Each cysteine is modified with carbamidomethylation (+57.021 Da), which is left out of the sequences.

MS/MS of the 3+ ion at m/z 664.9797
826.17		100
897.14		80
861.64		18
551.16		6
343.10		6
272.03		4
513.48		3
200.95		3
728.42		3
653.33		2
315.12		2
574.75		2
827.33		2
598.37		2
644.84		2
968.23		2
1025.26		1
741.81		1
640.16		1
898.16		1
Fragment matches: y6 at 728.42 | y9²⁺ +PAE at 513.48 | y15²⁺ at 826.17 | y15³⁺ at 551.16 | y16²⁺ +A at 861.64 | y16³⁺ at 574.75 | y17²⁺ +A at 897.14 | b2 +AE at 200.95 | b3 +A at 272.03 | b4 +A at 343.10 | b7 +PAE at 640.16 | a4 at 315.12
Peptide candidates:
  AEAAPAEEAKPAEPEPEEK [0.90]
Mods: none; Elemental formula: C85H133N21O34; Theoretical neutral mass: 1991.9324 Da; Backbone bonds with an ion: 6 of 18; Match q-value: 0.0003; Measured neutral mass: 1991.917 Da; Order not fixed by the main ion series: A1-E2, P5-E7, E8-K10, P11-E13, P14-K19

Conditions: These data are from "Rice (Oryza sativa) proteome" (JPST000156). Sample origin: Oryza sativa. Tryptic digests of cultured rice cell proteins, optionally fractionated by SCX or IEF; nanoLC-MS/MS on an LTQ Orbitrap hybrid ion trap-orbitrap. Sample details: material: undifferentiated cultured cells; extract: tryptic digest; fraction: IEF fraction 1. The protein sample was treated with trypsin for digestion. What were the spectra measured on? LTQ Orbitrap. Fragment tolerance: 0.5 m/z.